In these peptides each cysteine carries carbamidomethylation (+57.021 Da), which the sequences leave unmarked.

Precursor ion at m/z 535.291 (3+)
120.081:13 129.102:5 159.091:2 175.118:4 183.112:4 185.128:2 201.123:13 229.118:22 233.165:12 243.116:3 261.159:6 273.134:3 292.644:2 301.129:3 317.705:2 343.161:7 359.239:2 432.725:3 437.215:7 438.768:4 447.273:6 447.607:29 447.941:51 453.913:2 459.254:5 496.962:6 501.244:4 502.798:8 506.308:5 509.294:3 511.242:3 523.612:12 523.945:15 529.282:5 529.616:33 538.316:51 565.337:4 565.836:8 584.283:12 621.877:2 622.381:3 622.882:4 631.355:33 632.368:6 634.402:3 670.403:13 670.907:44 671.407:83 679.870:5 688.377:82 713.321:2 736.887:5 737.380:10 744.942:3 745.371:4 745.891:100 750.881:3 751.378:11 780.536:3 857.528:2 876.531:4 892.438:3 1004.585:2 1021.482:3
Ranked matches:
1. LDNWAQLEKFLAR, 0.99
Elemental formula: C74H114N20O20 | Calculated mass: 1602.8518 Da | Bonds covered: 10 of 12 | Residues whose order the peaks leave open: L7-E8, L11-A12
Annotation: 120.081 (immonium F) | 159.091 (immonium W) | 175.118 (y1) | 185.128 (internal-LA) | 201.123 (a2) | 229.118 (b2) | 233.165 (internal-FL-CO) | 261.159 (internal-FL) | 273.134 (internal-NW-CO) | 301.129 (internal-NW) | 317.705 (y5^2) | 343.161 (b3) | 359.239 (y3) | 438.768 (y7^2) | 459.254 (y11^3) | 502.798 (y8^2) | 506.308 (y4) | 529.282 (p-H2O^3) | 529.616 (p-NH3^3) | 538.316 (y9^2) | 631.355 (y10^2) | 634.402 (y5) | 688.377 (y11^2) | 736.887 (y12-H2O^2) | 737.380 (y12-NH3^2) | 745.891 (y12^2) | 876.531 (y7) | 1004.585 (y8)

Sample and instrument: Sample details: run type: standard. Frag. method: HCD. The sample consists of synthetic peptides.